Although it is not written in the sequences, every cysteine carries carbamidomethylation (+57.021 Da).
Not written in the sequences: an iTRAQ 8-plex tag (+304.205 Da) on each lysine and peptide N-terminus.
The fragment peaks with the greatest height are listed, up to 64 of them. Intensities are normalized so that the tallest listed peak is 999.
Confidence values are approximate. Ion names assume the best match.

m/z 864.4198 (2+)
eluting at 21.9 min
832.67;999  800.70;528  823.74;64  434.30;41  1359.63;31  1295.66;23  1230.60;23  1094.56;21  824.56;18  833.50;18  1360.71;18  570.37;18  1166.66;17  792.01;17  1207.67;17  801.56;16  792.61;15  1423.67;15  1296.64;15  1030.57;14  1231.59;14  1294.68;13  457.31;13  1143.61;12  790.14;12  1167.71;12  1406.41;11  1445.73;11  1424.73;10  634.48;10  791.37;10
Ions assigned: 434.30 (b1); 1094.56 (b6)
Potential peptides:
  EM[+15.9949]QQQELAQM[+15.9949]R, probability 90%
Modifications: oxidation on M2 and oxidation on M10
Molecular formula: C62[13C]7H118N21[15N]O25S2
Theoretical neutral mass: 1726.8285 Da
Precursor error: -2.0 ppm
Bonds covered: 2 of 10
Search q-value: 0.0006

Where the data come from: The sample originates from Rattus rattus. Conditions of this sample: material: INS-1E insulinoma cells; strain: INS-1E. Digestion enzyme: trypsin. Mass spectrometer: LTQ Orbitrap Velos. Fragmentation method: CID. MS2 resolution: low (0.5 m/z tolerance).